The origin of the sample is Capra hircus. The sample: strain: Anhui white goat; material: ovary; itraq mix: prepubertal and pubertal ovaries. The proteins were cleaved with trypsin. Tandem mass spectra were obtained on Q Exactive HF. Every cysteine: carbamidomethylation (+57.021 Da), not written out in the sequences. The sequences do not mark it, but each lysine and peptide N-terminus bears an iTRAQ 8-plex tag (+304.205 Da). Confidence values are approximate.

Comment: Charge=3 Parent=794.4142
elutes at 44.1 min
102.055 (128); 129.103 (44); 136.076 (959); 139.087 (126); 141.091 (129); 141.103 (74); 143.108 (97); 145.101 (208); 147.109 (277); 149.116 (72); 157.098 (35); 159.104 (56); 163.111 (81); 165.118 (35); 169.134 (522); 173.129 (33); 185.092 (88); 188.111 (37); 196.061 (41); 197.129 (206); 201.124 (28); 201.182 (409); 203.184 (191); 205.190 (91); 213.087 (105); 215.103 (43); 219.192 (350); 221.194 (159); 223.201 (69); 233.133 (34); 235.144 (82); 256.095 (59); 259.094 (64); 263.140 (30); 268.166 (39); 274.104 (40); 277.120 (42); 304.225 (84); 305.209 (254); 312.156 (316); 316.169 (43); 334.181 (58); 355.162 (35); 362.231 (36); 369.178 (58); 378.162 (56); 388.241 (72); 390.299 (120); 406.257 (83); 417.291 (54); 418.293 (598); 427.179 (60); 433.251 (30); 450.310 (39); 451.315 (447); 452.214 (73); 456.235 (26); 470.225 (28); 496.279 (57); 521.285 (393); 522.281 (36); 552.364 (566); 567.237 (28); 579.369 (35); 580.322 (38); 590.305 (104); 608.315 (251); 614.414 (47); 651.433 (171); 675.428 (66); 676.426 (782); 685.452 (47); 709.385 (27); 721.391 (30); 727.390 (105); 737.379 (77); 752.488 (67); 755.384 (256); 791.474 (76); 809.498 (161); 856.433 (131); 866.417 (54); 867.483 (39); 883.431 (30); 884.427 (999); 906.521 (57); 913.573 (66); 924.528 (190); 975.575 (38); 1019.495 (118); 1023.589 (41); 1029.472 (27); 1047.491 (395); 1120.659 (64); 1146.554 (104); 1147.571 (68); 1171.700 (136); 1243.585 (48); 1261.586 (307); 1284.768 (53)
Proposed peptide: TDSFEYVDPVDGTVTK, 99%
PTMs: only the fixed ones | Chemical formula: C92[13C]14H165N23[15N]2O36 | Error: -2.2 ppm | Share of listed intensity explained: 59% | Cleavages seen: 15 of 15 | Observed mass: 2380.221 Da
Fragment assignments:
- immonium E, 102.055
- immonium Y, 136.076
- internal-PV-CO, 169.134
- internal-TV-CO, 173.129
- internal-DP-CO, 185.092
- internal-PV, 197.129
- internal-TV, 201.124
- internal-DP, 213.087
- internal-VD, 215.103
- internal-YV-CO, 235.144
- internal-YV, 263.140
- internal-DGT, 274.104
- internal-FE, 277.120
- whole tag, 305.209
- internal-VDP, 312.156
- internal-PVDG, 369.178
- internal-YVD, 378.162
- b1, 406.257
- internal-DPVD, 427.179
- y1, 451.315
- internal-PVDGT, 470.225
- b2, 521.285
- y2, 552.364
- a3, 580.322
- b3-H2O, 590.305
- b3, 608.315
- y3, 651.433
- a4, 727.390
- b4-H2O, 737.379
- y4, 752.488
- b4, 755.384
- y5, 809.498
- a5, 856.433
- b5-H2O, 866.417
- b5, 884.427
- y6-H2O, 906.521
- y6, 924.528
- a6, 1019.495
- y7, 1023.589
- b6-H2O, 1029.472
- b6, 1047.491
- y8, 1120.659
- b7, 1146.554
- b8-H2O, 1243.585
- b8, 1261.586